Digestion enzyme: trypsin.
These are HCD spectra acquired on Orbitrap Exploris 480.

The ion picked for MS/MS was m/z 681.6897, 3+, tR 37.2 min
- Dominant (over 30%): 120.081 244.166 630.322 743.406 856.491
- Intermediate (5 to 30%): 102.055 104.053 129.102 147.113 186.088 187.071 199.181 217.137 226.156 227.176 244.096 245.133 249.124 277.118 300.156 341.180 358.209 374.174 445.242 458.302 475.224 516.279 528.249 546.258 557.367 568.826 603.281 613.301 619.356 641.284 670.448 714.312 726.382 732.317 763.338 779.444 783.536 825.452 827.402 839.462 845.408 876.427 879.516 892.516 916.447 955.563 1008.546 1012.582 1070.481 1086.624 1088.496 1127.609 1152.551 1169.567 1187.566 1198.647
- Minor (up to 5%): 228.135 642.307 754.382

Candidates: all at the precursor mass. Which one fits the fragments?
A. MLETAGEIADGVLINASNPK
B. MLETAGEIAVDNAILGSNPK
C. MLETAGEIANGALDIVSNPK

A (MLETAGEIADGVLINASNPK).

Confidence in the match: high, 99%
Annotation: 630.322 y_6 | 743.406 y_7 | 856.491 y_8 | 244.166 y_2 | 217.137 a_2 | 1088.496 b_11 | 129.102 y_1-H2O | 516.279 y_5 | 845.408 b_8 | 199.181 int(LI-CO) | 358.209 y_3 | 445.242 y_4 | 245.133 b_2 | 1127.609 y_11 | 1012.582 y_10 | 1187.566 b_12 | 714.312 b_7-H2O | 1198.647 y_12 | 613.301 y_6-NH3 | 827.402 b_8-H2O | 374.174 b_3 | 226.156 y_2-H2O | 187.071 int(GE) | 300.156 int(GEI) | 244.096 int(ADG) | 1070.481 b_11-H2O | 227.176 int(LI) | 186.088 int(NA) | 528.249 b_5-H2O | 546.258 b_5 | 102.055 immonium E | 603.281 b_6 | 147.113 y_1 | 726.382 y_7-NH3 | 104.053 immonium M | 955.563 y_9 | 839.462 y_8-NH3 | 341.180 y_3-NH3 | 916.447 b_9 | 475.224 b_4 | 228.135 int(IN)